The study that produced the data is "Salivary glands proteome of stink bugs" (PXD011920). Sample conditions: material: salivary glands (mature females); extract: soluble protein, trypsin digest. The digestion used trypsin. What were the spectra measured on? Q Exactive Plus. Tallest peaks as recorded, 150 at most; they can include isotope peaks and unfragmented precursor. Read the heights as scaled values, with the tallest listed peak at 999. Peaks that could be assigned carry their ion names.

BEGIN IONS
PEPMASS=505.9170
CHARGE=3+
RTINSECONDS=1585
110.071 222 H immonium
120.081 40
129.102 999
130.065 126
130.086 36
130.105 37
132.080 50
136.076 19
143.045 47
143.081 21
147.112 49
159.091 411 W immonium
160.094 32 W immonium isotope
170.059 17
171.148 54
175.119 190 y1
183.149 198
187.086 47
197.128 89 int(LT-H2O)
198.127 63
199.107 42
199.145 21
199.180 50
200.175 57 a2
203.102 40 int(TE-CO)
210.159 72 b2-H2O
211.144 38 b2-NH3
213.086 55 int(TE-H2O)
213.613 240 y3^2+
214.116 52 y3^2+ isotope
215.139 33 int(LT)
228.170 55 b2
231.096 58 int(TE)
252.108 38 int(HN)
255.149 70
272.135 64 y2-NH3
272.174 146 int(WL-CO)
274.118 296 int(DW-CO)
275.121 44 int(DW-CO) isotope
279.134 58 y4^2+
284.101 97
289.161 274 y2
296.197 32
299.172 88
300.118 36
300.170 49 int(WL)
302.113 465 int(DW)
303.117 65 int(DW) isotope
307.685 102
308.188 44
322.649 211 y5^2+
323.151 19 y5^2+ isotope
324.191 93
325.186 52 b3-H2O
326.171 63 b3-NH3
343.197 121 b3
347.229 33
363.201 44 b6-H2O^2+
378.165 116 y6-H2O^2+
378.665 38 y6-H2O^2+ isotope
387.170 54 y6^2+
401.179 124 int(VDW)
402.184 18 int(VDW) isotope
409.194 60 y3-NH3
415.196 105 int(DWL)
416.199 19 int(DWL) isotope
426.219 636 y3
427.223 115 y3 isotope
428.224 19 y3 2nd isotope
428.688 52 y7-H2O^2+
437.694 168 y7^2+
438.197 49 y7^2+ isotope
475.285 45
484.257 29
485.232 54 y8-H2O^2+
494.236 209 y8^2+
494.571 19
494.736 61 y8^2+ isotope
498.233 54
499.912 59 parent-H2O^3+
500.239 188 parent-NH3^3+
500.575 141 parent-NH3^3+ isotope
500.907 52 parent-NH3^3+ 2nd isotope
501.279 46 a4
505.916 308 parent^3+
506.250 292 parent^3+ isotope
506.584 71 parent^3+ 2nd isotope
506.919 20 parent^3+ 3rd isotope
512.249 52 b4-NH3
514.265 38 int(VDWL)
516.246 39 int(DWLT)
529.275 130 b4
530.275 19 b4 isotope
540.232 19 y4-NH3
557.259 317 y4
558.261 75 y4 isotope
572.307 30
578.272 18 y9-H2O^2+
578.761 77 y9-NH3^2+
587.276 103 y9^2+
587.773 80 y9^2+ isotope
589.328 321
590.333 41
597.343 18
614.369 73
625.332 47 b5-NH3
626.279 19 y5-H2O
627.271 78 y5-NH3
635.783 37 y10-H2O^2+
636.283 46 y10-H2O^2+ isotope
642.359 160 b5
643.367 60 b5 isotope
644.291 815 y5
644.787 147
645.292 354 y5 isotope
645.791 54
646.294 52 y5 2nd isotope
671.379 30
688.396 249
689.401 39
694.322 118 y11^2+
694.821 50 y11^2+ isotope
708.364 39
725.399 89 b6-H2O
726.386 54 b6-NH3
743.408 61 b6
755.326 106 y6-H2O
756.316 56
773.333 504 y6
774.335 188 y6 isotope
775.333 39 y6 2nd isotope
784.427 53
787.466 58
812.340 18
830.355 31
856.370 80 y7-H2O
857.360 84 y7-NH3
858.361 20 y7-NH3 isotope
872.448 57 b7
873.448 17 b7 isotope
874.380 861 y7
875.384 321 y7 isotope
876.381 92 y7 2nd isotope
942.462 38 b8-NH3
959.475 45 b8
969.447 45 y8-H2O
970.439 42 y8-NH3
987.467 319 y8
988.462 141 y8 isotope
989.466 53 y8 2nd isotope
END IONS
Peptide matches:
  KVDWLTESMHNR: 99%
Chemical formula: C65H102N20O20S
Explained intensity: 77%
Bonds covered: 11 of 11
Neutral mass: 1514.729 Da
Order not fixed by the main ion series: none